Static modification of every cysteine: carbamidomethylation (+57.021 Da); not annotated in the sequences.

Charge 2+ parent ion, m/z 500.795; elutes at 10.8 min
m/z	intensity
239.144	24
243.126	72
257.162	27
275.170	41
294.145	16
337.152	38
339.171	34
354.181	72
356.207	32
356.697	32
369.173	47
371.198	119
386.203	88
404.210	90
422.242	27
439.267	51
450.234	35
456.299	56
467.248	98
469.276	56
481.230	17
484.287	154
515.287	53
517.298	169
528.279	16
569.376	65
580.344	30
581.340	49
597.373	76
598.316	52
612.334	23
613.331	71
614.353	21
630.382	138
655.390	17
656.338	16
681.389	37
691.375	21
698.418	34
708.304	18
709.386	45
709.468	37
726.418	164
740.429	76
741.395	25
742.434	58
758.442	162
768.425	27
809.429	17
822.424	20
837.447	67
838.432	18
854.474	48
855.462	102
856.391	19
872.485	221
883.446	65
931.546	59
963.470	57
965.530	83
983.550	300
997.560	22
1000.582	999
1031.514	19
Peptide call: KNQILEQK (very high, 99%)
Molecular formula: C43H77N13O14; Calculated mass: 999.5713 Da; Intensity explained: 63%; Backbone bonds with an ion: 7 of 7; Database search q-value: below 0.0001; Residues whose order the peaks leave open: none
Assignments: {"1000.582": "parent", "872.485": "y(7)", "517.298": "y(4)", "726.418": "b(6)", "758.442": "y(6)", "484.287": "b(4)", "630.382": "y(5)", "371.198": "b(3)", "855.462": "y(7)-NH3", "404.210": "y(3)", "386.203": "y(3)-H2O", "597.373": "b(5)", "740.429": "y(6)-H2O", "354.181": "b(3)-NH3", "837.447": "b(7)-NH3", "569.376": "a(5)", "469.276": "internal-NQIL", "854.474": "b(7)", "709.386": "b(6)-NH3", "275.170": "y(2)", "698.418": "a(6)", "580.344": "b(5)-NH3", "257.162": "y(2)-H2O"}

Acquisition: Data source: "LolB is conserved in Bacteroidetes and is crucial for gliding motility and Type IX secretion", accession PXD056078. The sample is from Flavobacterium johnsoniae. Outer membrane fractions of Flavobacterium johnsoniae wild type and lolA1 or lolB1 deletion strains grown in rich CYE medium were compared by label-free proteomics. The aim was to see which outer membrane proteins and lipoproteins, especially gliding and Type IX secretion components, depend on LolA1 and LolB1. Enzyme used for proteolysis: trypsin. Which instrument? timsTOF Pro.